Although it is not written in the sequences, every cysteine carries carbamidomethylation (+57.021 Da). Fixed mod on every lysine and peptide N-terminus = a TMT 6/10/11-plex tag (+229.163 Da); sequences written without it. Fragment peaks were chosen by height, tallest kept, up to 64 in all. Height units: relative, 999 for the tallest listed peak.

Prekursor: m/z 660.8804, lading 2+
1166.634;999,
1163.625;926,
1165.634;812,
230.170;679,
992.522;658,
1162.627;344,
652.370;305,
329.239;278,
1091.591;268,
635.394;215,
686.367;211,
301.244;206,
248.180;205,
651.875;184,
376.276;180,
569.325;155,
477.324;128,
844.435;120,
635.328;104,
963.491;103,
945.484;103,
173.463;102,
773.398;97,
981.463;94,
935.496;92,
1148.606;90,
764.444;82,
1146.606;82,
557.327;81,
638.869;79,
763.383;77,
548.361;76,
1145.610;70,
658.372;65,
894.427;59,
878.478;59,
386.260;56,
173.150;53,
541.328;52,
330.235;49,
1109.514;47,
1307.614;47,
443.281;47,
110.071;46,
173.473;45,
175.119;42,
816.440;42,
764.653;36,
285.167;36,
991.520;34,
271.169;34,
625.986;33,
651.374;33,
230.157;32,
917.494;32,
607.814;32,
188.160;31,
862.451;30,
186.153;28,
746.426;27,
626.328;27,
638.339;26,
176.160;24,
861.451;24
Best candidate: VGGNESATK (secure, 99%)
Intensity explained: 42%
Bonds covered: 8 of 8
Residues whose order the peaks leave open: none
Annotation: 230.170 (whole tag) | 301.244 (a1+) | 329.239 (b1+) | 376.276 (y1+) | 386.260 (b2+) | 443.281 (b3+) | 477.324 (y2+) | 548.361 (y3+) | 557.327 (b4+) | 635.394 (y4+) | 651.875 (precursor-H2O++) | 652.370 (precursor-NH3++) | 658.372 (a5+) | 686.367 (b5+) | 746.426 (y5-H2O+) | 773.398 (b6+) | 816.440 (a7+) | 844.435 (b7+) | 861.451 (y6-NH3+) | 878.478 (y6+) | 917.494 (y7-H2O+) | 935.496 (y7+) | 945.484 (b8+) | 992.522 (y8+)

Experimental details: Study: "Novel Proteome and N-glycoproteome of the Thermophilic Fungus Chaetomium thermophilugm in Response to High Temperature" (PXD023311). The sample is from Thermochaetoides thermophila. Recorded for this sample: strain: CGMCC 3.17990; material: mycelium; medium: CCM medium; time: 3 days growth; temperature: 30, 50 and 55 °C mixed in one TMT set; fraction: 15. The digest was prepared with trypsin. Acquisition: HCD on Q Exactive Plus.